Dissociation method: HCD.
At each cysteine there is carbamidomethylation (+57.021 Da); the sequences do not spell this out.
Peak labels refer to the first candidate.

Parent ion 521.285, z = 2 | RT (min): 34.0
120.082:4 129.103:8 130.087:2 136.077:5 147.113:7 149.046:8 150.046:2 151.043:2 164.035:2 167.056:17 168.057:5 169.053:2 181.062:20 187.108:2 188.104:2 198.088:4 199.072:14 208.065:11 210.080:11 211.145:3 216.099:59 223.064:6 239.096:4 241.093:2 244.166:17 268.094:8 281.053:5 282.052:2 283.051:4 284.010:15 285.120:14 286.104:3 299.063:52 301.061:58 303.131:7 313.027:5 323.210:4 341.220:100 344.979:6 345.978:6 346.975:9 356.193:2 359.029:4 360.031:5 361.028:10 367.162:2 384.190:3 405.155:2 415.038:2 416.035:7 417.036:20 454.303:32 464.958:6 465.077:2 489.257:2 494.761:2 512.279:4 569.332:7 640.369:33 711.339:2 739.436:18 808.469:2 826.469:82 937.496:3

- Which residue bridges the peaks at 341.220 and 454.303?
  With a residue mass of 113.084, leucine or isoleucine (L/I) matches the gap of 113.083.

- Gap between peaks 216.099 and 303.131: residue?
  The interval measures 87.032 and matches serine (S), residue mass 87.032.

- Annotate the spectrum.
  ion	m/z
y1-H2O	129.10
y1-NH3	130.09
y1	147.11
internal-SV	187.11
a2	188.10
b2-H2O	198.09
b2-NH3	199.07
internal-LP	211.15
b2	216.10
y2	244.17
b3-H2O	285.12
b3-NH3	286.10
b3	303.13
y3-H2O	323.21
y3	341.22
b4-H2O	384.19
y4	454.30
prec-H2O(2+)	512.28
y5	569.33
y6	640.37
y7	739.44
y8	826.47
y9-NH3	937.50

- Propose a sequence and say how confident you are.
  SQSVADLPPK - firm, 99%

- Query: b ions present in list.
  b2 and b3.

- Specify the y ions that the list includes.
  y1, y2, y3, y4, y5, y6, y7 and y8.